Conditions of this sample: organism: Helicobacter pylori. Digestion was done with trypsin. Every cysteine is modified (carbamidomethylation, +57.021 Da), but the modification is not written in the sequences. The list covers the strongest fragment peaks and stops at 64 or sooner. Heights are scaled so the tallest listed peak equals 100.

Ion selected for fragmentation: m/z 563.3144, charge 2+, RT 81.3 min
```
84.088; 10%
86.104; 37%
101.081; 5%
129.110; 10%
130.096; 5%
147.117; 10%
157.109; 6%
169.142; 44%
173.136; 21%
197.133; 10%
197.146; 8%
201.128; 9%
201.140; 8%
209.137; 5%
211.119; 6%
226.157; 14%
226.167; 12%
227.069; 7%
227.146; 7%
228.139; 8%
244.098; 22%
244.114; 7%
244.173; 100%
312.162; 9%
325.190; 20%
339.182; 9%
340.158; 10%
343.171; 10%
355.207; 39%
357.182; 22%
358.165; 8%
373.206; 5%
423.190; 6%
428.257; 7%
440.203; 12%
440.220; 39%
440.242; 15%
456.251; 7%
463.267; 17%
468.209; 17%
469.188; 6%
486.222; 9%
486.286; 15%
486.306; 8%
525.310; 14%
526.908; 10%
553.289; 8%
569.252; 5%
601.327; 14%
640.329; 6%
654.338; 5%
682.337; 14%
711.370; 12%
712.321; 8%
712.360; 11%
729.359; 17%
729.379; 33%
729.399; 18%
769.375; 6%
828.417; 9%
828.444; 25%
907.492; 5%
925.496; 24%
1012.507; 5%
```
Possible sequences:
1. ISPVQDIEPK (99%)
Modifications: none
Molecular formula: C50H84N12O17
Intensity explained: 18%
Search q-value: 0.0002
Observed mass: 1124.614 Da
Explained peaks: 729.379 y6, 828.444 y7, 925.496 y8, 486.286 y4, 525.310 b5, 601.327 y5, 711.370 y6-H2O, 712.360 y6-NH3, 640.329 b6, 907.492 y8-H2O, 373.206 y3